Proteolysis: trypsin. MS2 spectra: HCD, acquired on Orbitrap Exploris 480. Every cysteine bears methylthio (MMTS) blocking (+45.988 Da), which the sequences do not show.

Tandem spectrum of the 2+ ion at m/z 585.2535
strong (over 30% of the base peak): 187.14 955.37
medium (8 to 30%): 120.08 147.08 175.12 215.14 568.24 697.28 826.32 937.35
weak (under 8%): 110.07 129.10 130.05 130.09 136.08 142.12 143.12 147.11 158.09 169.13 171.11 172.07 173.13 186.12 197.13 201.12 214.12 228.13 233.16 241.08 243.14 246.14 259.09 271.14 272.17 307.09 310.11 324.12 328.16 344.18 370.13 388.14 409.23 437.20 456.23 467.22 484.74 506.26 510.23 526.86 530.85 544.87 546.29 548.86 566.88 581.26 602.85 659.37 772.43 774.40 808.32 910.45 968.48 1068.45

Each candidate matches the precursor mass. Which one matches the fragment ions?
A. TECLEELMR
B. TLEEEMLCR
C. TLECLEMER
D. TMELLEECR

B

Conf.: very high, 99%
What each peak is: y1-NH3 158.09 | y1 175.12 | a2 187.14 | b2-H2O 197.13 | b2 215.14 | int(EE-H2O) 241.08 | int(LE) 243.14 | int(EE) 259.09 | y2-NH3 307.09 | y2 324.12 | b3 344.18 | int(EEE-H2O) 370.13 | int(EEE) 388.14 | y3 437.20 | y4 568.24 | y5 697.28 | y6-H2O 808.32 | y6 826.32 | y7-H2O 937.35 | y7 955.37 | y8 1068.45